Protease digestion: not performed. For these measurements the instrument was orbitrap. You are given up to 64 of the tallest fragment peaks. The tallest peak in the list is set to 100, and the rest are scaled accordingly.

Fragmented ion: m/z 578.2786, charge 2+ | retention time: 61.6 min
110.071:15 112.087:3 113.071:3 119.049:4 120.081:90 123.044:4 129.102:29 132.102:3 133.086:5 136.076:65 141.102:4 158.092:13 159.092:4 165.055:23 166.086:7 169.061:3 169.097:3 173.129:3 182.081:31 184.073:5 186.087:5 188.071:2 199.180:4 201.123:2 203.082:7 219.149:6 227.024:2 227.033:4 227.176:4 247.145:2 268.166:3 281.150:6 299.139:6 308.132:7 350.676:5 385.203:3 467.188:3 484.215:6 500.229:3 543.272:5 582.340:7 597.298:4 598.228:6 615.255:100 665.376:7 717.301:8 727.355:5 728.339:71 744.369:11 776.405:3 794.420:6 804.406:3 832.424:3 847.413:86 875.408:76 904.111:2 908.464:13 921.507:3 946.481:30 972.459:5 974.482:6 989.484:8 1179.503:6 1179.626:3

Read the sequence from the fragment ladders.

With a charge of 2+, the precursor at m/z 578.2786 amounts to 1154.543 Da as a neutral molecule.

Series: b; read from: N-terminus; start: a proton (1.007):
b? 385.203: +384.196 = an unresolved gap
b? 500.229: +115.026 = D
b? 615.255: +115.026 = D
b? 728.339: +113.084 = L/I
b? 875.408: +147.069 = F
b? 974.482: +99.074 = V
From the final b ion to the whole peptide (MH+ minus water): 163.06 = Y

What the steps support is [384.196]DDLFVY; they leave the rest open. I and L are not distinguished.

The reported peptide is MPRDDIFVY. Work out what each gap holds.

384.196: MPR, 384.194 by calculation
Calculated mass 1154.543 Da; observed 1154.543 Da.

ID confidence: 0.99
Ions assigned: [(615.255, "b5"), (120.081, "imm(F)"), (847.413, "a7"), (875.408, "b7"), (728.339, "b6"), (136.076, "imm(Y)"), (182.081, "y1"), (946.481, "a8"), (744.369, "PRDDIF internal"), (308.132, "b5++"), (219.149, "FV-CO internal"), (281.150, "y2"), (598.228, "b5-NH3"), (974.482, "b8"), (484.215, "PRDD internal"), (597.298, "PRDDI internal"), (500.229, "b4"), (112.087, "imm(R-NH3)"), (385.203, "b3"), (247.145, "FV internal")]